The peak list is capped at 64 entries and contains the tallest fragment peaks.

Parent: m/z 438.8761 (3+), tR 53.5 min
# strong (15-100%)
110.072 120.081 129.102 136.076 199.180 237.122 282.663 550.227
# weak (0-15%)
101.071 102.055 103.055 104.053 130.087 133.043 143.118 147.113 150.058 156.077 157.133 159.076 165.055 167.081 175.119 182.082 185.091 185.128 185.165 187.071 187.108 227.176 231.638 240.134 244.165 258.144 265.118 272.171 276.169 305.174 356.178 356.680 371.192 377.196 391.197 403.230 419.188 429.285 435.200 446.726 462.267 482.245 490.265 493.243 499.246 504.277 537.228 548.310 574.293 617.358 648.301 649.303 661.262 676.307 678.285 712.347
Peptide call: FKDVFQDC(+57.02)QK, 0.99
Modifications: carbamidomethylation on C8 | Protein's organism: Nematostella vectensis | Precursor neutral mass: 1313.606 Da
Explained peaks:
101.071: immonium Q
120.081: immonium F
129.102: y1-H2O
130.087: y1-NH3
133.043: immonium C(cam)
147.113: y1
237.122: b4-NH3^2+
258.144: y2-NH3
276.169: b2
391.197: b3
435.200: y3
462.267: a4
490.265: b4
550.227: y4
661.262: y5-NH3
678.285: y5

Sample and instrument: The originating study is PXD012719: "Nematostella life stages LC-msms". Organism(s): Nematostella vectensis. The proteins had been digested by trypsin. Fragmentation by HCD; spectra measured on Q Exactive.